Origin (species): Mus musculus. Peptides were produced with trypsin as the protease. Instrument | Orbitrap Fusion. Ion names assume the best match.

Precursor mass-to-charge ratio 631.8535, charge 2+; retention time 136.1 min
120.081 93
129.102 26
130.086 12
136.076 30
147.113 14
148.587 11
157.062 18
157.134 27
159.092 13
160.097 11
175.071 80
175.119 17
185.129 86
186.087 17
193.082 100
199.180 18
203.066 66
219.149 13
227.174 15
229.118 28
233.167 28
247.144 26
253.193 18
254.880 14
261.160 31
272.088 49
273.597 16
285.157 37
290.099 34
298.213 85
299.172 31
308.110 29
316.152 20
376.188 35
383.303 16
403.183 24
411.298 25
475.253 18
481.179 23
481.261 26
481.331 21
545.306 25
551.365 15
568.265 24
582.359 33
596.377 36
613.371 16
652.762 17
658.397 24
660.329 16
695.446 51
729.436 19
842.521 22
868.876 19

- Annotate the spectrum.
  y2 +SS 193.082
y3 +D 308.110
y5 +FL 568.265
b2 +LA 185.129
b3 +L 298.213
b4 +L 411.298
b6 +GQ 596.377
b7 +V 695.446
b8 +F 842.521
y2-H2O 175.071
y3-H2O 290.099
y4-H2O 403.183
a2 157.134
a4 383.303
internal GQ 186.087
internal LL-CO 199.180
internal DS 203.066
internal VF-CO 219.149
internal LL 227.174
internal LD 229.118
internal FL-CO 233.167
internal VF 247.144
internal FL 261.160
internal GQV 285.157
internal LGQ 299.172
internal LDS 316.152
internal FLD 376.188
internal VFLD 475.253
immonium F 120.081

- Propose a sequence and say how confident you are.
  LALLGQVFLDSS
Conf.: high, 99%

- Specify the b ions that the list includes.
  b2, b3, b4, b6, b7 and b8.

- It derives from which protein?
  ER degradation-enhancing alpha-mannosidase-like protein 2 (Edem2, Q8BJT9), residues 566 to 577.

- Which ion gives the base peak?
  Peak m/z 193.082 -> y2: the last 2 residues (SS), charge 1+.